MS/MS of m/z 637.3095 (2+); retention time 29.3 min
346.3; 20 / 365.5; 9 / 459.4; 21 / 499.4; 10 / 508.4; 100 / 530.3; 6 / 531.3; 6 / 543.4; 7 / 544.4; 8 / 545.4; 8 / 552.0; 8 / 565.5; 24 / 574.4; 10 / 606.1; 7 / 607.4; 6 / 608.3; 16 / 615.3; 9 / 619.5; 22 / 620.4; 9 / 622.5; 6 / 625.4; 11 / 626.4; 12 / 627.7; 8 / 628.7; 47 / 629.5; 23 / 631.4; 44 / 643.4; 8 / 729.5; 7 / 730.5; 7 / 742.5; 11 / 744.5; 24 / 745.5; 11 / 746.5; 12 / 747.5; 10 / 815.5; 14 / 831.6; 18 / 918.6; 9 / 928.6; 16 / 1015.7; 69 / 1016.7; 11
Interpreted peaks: 346.3 [y3], 459.4 [y4], 508.4 [y10(2+)], 530.3 [b6], 565.5 [y11(2+)], 574.4 [y5], 625.4 [b7-18], 626.4 [b7-17], 628.7 [precursor-18(2+)], 631.4 [y6], 643.4 [b7], 744.5 [y7], 745.5 [y7 M+1], 815.5 [b9], 831.6 [y8], 918.6 [y9], 928.6 [b10], 1015.7 [y10], 1016.7 [y10 M+1]
What it could be: {"SGNPSSLGDIGNR": "near certain, 99%"}
Mods: none | Intensity explained: 70% | Bonds covered: 9 of 12 | Species: Mus musculus | Precursor neutral mass: 1272.604 Da | Residues the ladder does not order: S1-G2, G11-R13

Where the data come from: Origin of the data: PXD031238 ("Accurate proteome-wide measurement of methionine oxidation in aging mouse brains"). The sample under study is from Mus musculus. Sample conditions: strain: C57BL/6; material: brain cortex. The protease used was trypsin. MS2 spectra: CID, acquired on Orbitrap Fusion Lumos. Expect fragment mass errors of up to 0.5 m/z.